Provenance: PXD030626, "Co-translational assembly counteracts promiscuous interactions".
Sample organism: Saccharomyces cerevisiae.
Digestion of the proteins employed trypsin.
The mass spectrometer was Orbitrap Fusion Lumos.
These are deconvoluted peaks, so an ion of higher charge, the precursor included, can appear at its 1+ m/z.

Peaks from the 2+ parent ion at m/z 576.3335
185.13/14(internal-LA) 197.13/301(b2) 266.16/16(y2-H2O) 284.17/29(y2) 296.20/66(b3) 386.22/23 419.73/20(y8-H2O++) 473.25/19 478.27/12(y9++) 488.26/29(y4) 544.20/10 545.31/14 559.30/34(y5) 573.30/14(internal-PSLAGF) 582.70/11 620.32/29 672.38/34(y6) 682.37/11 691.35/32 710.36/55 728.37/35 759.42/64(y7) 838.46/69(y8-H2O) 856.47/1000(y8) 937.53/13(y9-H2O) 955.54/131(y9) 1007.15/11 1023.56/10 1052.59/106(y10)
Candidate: VPVPSLAGFHK (very high)
Bonds covered: 8 of 10
From protein: Small ribosomal subunit protein eS7A (RPS7A, P26786)
Position in protein: 62-72
Organism: Saccharomyces cerevisiae
Cleavage: one end was not made by the enzyme